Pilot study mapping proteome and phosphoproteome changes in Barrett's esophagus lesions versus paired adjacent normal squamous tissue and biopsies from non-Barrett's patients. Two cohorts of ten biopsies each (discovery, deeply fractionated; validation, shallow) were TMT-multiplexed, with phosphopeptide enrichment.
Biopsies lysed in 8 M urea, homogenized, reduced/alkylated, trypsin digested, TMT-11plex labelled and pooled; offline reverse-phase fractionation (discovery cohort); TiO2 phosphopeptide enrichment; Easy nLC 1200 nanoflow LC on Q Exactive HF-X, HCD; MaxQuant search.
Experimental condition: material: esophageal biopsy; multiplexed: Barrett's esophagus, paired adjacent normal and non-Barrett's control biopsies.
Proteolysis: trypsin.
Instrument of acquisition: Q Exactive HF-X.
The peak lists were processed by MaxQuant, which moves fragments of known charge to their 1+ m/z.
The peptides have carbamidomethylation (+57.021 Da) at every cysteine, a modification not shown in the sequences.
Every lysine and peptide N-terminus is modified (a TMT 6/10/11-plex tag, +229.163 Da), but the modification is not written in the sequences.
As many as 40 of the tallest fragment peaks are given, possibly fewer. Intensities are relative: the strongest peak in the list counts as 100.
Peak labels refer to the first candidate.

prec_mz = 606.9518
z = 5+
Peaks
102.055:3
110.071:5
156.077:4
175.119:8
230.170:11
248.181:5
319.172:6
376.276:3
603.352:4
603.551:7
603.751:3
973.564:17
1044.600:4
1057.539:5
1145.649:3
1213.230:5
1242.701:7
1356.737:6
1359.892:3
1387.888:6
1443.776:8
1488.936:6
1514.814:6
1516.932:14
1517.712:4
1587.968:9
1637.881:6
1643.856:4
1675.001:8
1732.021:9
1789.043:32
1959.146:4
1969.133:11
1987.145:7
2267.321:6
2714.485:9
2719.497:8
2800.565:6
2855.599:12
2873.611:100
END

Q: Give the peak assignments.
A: 175.119 = y1 +R; 319.172 = y3 +SG; 973.564 = y7; 1044.600 = y8 +A; 1145.649 = y9 +T; 1242.701 = y10 +P; 1356.737 = y12 +GG; 1443.776 = y13 +S; 1514.814 = y14 +A; 1643.856 = y15 +E; 1387.888 = b6; 1516.932 = b7 +E; 1587.968 = b8 +A; 1675.001 = b9 +S; 1732.021 = b10 +G; 1789.043 = b11 +G; 1987.145 = b13 +PT; 1969.133 = b13-H2O; 1359.892 = a6; 1488.936 = a7; 1959.146 = a13; 603.352 = p-H2O^5; 603.551 = p-NH3^5; 102.055 = imm E; 230.170 = whole tag; 603.751 = p-NH3^5 M+1

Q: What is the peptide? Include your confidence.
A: KVSKQEEASGGPTAPKAESGR
Conf.: 99%
Alternatives: none close

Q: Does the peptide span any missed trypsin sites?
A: The peptide has 3, after K1, K4 and K16.

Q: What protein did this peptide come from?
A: Vasodilator-stimulated phosphoprotein (VASP, P50552), residues 237 to 257.